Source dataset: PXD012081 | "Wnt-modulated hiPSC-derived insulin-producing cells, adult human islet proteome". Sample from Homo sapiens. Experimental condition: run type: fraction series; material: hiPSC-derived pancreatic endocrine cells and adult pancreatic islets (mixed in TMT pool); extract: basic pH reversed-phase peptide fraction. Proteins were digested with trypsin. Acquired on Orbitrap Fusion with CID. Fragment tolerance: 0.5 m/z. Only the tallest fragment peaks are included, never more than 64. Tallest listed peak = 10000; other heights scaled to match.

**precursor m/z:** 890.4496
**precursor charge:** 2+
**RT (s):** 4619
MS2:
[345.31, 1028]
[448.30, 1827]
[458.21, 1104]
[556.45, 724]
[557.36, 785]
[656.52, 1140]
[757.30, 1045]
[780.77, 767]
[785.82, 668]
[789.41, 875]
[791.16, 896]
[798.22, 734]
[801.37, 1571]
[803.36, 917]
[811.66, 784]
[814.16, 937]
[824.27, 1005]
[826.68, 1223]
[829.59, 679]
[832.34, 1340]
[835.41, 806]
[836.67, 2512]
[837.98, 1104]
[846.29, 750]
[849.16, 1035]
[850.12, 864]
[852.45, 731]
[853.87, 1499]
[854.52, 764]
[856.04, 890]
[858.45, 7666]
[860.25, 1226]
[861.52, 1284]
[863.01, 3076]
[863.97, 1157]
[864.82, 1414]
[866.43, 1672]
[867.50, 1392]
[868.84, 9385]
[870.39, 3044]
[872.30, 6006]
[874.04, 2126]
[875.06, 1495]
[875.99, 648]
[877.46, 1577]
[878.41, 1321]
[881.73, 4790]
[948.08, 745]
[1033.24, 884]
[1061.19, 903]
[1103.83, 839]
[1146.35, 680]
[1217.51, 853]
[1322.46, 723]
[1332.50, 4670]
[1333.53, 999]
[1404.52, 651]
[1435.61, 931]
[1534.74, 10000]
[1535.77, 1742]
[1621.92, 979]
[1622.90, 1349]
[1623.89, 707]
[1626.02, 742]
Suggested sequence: [+229.1629]-DISSSLNSLADSN[+0.9840]AR
Probability: 95%
Competing matches: -
Error: -0.2 ppm
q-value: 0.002
Order not shown by the fragments: S3-L6, N7-S8, A10-D11, S12-N13, A14-R15
Peak identities:
  448.30 y4
  1322.46 y13
  1435.61 y14
  345.31 b1
  458.21 b2
  832.34 b6
  1033.24 b8
  1146.35 b9
  1332.50 b11
  1534.74 b13
  1217.51 b10 or y12-H2O
  881.73 precursor-H2O 2+
  1333.53 b11 isotope
  1535.77 b13 isotope